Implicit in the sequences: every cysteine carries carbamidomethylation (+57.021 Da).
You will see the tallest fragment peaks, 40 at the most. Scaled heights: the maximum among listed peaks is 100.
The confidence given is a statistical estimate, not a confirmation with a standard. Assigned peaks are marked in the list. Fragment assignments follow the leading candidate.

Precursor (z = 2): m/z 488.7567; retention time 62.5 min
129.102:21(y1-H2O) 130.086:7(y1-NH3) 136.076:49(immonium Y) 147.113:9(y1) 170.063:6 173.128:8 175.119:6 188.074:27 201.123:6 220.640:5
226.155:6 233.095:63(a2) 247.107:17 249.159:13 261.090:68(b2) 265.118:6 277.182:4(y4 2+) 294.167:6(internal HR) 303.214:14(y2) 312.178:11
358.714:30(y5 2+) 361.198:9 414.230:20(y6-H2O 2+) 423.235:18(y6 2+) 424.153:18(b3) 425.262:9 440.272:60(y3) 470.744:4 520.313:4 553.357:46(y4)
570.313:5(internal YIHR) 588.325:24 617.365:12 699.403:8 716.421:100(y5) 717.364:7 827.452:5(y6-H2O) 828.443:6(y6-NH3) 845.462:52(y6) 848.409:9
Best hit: MEYIHRK (prob. 99%)
PTMs: none | Molecular formula: C43H69N13O11S | Calculated mass: 975.4960 Da | Error: +2.9 ppm | Bond coverage: 6 of 6 | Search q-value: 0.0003 | Observed mass: 975.499 Da | Residues whose order the peaks leave open: none

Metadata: The biological material was derived from Trichoplusia ni. Sample conditions: strain: High Five cells; material: purified recombinant human UBR4/KCMF1/CALM1 complex with copurified insect proteins; extract: HisTrap affinity and size-exclusion purification. Digested with trypsin. Data were collected with HCD fragmentation on Orbitrap Exploris 480.